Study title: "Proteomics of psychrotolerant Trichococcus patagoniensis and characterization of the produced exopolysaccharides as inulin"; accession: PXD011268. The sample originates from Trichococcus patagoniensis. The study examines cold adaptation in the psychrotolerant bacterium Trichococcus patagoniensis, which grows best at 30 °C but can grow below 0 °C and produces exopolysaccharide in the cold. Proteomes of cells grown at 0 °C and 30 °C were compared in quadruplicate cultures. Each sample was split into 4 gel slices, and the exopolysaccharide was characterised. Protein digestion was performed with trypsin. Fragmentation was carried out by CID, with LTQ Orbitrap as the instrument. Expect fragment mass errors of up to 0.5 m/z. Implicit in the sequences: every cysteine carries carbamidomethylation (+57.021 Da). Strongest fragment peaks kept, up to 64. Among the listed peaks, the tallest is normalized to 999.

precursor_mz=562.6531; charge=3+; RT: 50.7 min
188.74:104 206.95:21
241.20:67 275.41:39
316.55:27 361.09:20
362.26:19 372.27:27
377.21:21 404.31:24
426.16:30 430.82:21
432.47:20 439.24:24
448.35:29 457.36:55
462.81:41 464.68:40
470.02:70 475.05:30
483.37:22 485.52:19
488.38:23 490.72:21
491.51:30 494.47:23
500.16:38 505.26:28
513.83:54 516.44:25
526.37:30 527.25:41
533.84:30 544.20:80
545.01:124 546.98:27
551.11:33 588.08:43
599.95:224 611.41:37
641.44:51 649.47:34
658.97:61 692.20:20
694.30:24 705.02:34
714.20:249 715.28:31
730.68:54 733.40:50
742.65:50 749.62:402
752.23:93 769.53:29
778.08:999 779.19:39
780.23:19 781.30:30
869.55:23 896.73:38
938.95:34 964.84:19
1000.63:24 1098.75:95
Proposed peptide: MGAEVFHALAAILKSK (very high)
Modified residues: none
Calculated mass: 1684.9334 Da
Intensity explained: 49%
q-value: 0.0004
Taxon: Trichococcus patagoniensis
Precursor neutral mass: 1684.937 Da
Marked peaks:
188.74	b2
475.05	y4
588.08	y5
599.95	y11(2+)
714.20	y13(2+)
749.62	y14(2+)
778.08	y15(2+)